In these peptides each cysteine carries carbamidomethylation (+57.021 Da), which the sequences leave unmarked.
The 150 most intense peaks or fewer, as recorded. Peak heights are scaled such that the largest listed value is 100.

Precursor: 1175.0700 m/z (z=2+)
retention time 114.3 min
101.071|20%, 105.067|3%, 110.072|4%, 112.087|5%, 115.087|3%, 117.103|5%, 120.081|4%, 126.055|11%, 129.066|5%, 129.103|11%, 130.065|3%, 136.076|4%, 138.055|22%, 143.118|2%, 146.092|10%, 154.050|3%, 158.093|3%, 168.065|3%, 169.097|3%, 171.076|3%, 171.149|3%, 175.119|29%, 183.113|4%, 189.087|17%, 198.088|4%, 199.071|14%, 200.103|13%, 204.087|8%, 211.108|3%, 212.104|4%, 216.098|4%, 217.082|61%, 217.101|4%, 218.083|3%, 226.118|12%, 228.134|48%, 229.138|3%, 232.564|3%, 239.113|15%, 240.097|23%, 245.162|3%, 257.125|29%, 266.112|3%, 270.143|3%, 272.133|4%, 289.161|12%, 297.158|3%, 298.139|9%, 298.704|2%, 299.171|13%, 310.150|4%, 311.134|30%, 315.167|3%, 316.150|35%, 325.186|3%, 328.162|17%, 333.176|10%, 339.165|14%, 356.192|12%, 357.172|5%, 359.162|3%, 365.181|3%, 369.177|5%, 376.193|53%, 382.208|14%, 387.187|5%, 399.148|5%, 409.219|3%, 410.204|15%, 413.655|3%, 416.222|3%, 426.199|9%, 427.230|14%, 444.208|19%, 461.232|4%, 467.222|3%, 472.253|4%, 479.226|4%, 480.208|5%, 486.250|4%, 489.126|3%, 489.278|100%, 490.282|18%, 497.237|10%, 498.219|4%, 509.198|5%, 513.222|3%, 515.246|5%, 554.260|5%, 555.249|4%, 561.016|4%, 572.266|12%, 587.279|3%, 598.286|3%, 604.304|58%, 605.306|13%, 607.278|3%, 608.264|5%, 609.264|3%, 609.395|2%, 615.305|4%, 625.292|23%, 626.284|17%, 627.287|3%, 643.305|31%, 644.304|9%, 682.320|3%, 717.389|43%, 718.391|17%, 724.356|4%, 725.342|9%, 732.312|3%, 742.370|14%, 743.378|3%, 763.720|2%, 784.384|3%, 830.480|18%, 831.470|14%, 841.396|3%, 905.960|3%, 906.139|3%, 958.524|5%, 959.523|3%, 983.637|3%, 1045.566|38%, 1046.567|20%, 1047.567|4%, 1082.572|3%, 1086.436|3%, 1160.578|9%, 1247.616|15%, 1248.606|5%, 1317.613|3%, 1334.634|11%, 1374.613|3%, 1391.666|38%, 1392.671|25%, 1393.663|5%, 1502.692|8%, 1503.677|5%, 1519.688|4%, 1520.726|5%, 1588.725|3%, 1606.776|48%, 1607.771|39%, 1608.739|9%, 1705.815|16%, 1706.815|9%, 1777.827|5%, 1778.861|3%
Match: SEVQQAVSQGSSDSQILDLSNR at M+1, probability 90%
Formula: C94H158N30O40; From protein: Poly [ADP-ribose] polymerase 1 (PARP1, P09874); Neutral mass: 2348.125 Da (M+1 peak)
Ion assignments:
101.071 → immonium Q
112.087 → immonium R-NH3
158.093 → y1-NH3+
175.119 → y1+
189.087 → a2+
198.088 → int SQ-H2O
199.071 → b2-H2O+
200.103 → int QA
216.098 → int SQ
217.082 → b2+
218.083 → b2+ iso1
228.134 → int VQ
229.138 → int VQ iso1
257.125 → int QQ
272.133 → y2-NH3+
289.161 → y2+
297.158 → int VSQ-H2O
298.139 → b3-H2O+
299.171 → int QAV
315.167 → int VSQ
316.150 → b3+
328.162 → int QQA
356.192 → int VQQ
359.162 → y3-NH3+
376.193 → y3+
426.199 → b4-H2O+
427.230 → int VQQA
444.208 → b4+
472.253 → y4-NH3+
489.278 → y4+
490.282 → y4+ iso1
554.260 → b5-H2O+
555.249 → b5-NH3+
572.266 → b5+
587.279 → y5-NH3+
604.304 → y5+
605.306 → y5+ iso1
615.305 → y11-H2O++
625.292 → b6-H2O+
626.284 → b6-NH3+
627.287 → b6-NH3+ iso1
643.305 → b6+
644.304 → b6+ iso1
717.389 → y6+
718.391 → y6+ iso1
724.356 → b7-H2O+
725.342 → b7-NH3+
742.370 → b7+
743.378 → b7+ iso1
830.480 → y7+
958.524 → y8+
959.523 → y8+ iso1
1045.566 → y9+
1046.567 → y9+ iso1
1047.567 → y9+ iso2
1160.578 → y10+
1247.616 → y11+
1317.613 → y12-NH3+
1334.634 → y12+
1391.666 → y13+
1392.671 → y13+ iso1
1393.663 → y13+ iso2
1502.692 → y14-NH3+
1606.776 → y15+
1607.771 → y15+ iso1
1705.815 → y16+
1706.815 → y16+ iso1

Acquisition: This one is from Homo sapiens. Sample details: material: peripheral blood mononuclear cells; treatment: untreated control; extract: nuclear proteins; method: Q Exactive LC-MS/MS. Peptides were fragmented with HCD.